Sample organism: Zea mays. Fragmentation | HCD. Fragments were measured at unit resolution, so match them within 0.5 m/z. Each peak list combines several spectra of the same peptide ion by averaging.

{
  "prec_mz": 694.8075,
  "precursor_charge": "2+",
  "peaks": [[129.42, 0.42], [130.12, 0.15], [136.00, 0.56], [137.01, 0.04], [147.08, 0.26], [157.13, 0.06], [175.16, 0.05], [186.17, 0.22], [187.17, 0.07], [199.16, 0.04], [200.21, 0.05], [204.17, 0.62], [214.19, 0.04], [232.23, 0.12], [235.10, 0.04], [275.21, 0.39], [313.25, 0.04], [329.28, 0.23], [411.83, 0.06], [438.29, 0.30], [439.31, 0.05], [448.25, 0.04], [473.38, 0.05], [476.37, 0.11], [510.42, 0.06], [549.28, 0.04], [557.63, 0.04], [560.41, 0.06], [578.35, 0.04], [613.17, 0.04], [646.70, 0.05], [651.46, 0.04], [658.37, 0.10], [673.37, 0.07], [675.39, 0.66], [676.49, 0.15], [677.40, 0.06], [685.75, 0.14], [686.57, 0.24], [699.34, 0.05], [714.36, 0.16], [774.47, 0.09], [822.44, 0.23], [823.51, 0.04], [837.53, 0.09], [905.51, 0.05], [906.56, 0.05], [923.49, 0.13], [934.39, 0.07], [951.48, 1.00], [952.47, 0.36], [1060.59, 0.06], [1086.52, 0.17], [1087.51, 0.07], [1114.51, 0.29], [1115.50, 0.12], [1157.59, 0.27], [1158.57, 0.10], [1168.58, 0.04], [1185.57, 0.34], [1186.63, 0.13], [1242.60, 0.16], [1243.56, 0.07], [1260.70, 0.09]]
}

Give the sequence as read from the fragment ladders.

Precursor record: m/z 694.8075 | charge 2+ | neutral mass 1387.600 Da.

From a start of water plus a proton (19.018), the y ions read from the C-terminal end:
y1 147.08: +128.06 = K/Q
y2 204.17: +57.09 = G
y3 275.21: +71.04 = A
y4 438.29: +163.08 = Y
y6 714.36: +276.07 = a gap, perhaps E + F, or E + M(+15.99), or L/I + Y
y(n) 1060.59: +346.23 = an unresolved gap
Subtracting the last y ion from MH+: 328.02 = an unresolved gap

b series, reading in from the N-terminus, initial value a proton (1.007):
b2 214.19: +213.18 = a gap, perhaps G + R, or N + V
b3 329.28: +115.09 = D
b5 473.38: +144.10 = a gap, perhaps G + S
b6 560.41: +87.03 = S
b7 675.39: +114.98 = D
b8 822.44: +147.05 = F
b9 951.48: +129.04 = E
b10 1114.51: +163.03 = Y
b11 1185.57: +71.06 = A
b12 1242.60: +57.03 = G
Interval from the last b ion to the full peptide (MH+ less H2O): 128.00 = K/Q

The steps fix (213.18 Da)D(144.10 Da)SDFEYAG(K/Q), where a mass stands for residues that they leave open.

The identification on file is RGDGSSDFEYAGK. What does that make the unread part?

RG accounts for the 213.18 gap (calc. 213.123).
GS accounts for the 144.10 gap (calc. 144.053).
The whole peptide comes to 1387.600 Da, against 1387.600 measured.

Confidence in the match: 99%
Marked peaks: 147.08 = y1; 204.17 = y2; 275.21 = y3; 438.29 = y4; 714.36 = y6; 1060.59 = y10; 214.19 = b2; 329.28 = b3; 473.38 = b5; 560.41 = b6; 675.39 = b7; 822.44 = b8; 951.48 = b9; 476.37 = b9^2; 1114.51 = b10; 1185.57 = b11; 1242.60 = b12; 130.12 = y1-17; 658.37 = b7-17; 934.39 = b9-17; 1168.58 = b11-17; 923.49 = a9; 1086.52 = a10; 186.17 = a2 or y2-18; 1157.59 = y11-18 or a11; 685.75 = p-18^2; 136.00 = imm(Y); 439.31 = y4 13C; 676.49 = b7 13C; 823.51 = b8 13C; 952.47 = b9 13C; 1115.50 = b10 13C; 1186.63 = b11 13C; 1243.56 = b12 13C